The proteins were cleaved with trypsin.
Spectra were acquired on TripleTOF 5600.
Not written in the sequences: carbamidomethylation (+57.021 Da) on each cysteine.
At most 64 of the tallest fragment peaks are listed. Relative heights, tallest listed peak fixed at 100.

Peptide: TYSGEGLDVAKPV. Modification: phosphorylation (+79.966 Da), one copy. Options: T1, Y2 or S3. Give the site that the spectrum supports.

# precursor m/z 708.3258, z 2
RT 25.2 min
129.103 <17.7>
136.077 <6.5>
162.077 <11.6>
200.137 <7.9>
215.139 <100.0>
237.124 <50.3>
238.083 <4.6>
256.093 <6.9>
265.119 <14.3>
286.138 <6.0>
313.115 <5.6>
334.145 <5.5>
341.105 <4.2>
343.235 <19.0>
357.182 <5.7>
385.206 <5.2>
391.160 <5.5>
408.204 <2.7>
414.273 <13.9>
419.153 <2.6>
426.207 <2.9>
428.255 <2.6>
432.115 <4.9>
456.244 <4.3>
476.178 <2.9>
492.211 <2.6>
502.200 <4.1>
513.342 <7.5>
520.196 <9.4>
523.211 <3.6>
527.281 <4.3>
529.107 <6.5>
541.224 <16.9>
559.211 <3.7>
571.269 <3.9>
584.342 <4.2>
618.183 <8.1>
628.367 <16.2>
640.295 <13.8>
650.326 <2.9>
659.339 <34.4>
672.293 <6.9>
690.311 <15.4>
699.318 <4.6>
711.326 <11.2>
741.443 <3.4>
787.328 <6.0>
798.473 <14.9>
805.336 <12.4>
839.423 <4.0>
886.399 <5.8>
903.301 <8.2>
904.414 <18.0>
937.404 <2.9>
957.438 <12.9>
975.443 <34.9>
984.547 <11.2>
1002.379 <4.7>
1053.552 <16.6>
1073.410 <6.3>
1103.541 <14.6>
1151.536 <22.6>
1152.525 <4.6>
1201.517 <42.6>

Compatible with b2 at 265.119 and y11 at 1151.536: S3. Not compatible: Y2. Placement on S3 fits b2 at 265.119 and y11 at 1151.536; placement on T1 does not. Position of the modification: S3. Written out: TYS[+79.9663]GEGLDVAKPV.

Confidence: 99%
Interpreted peaks: y2 215.14, a2 237.12, b11 1201.52, b10-H3PO4 975.44, precursor-H3PO4(2+) 659.34, y11 1151.54, y3 343.24, b9-H3PO4 904.41, y11-H3PO4 1053.55, y6 628.37, b7-H3PO4 690.31, y8 798.47, b11-H3PO4 1103.54, b2 265.12, y4 414.27, b8-H3PO4 805.34, y10 984.55, b5-H3PO4 520.20, b8 903.30, b5 618.18, y5 513.34, imm(Y) 136.08, b10 1073.41, int GLD 286.14, b3-H3PO4 334.15, b4-H3PO4 391.16, int GLDV 385.21, b3 432.12, b9 1002.38, precursor-H2O(2+) 699.32, y11-H3PO4(2+) 527.28, y7 741.44